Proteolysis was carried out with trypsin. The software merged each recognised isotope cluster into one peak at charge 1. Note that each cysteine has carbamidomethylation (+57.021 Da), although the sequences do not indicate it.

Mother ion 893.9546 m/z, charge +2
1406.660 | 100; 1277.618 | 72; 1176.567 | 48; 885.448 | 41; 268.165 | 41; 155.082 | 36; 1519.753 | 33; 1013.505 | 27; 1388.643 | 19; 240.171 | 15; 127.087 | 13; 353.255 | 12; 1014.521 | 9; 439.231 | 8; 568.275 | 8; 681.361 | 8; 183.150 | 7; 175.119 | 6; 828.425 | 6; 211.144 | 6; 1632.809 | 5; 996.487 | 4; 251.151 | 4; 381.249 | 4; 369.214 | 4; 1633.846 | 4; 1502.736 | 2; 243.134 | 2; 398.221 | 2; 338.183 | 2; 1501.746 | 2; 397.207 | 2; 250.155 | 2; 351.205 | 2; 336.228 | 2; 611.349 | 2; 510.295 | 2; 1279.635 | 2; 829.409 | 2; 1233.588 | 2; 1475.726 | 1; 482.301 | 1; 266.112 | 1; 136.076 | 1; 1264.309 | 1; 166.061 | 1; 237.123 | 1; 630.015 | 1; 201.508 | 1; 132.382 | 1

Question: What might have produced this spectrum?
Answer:
* GPIIETYQGFIETYR (confidence 99%)

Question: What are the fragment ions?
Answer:
127.087 → a2
136.076 → Y immonium
155.082 → b2
175.119 → y1
183.150 → internal PI-CO
211.144 → internal PI
240.171 → a3
243.134 → internal IE
250.155 → b3-H2O
268.165 → b3
338.183 → y2
353.255 → a4
381.249 → b4
439.231 → y3
482.301 → a5
510.295 → b5
568.275 → y4
681.361 → y5
828.425 → y6
885.448 → y7
996.487 → y8-NH3
1013.505 → y8
1176.567 → y9
1277.618 → y10
1388.643 → y11-H2O
1406.660 → y11
1501.746 → y12-H2O
1519.753 → y12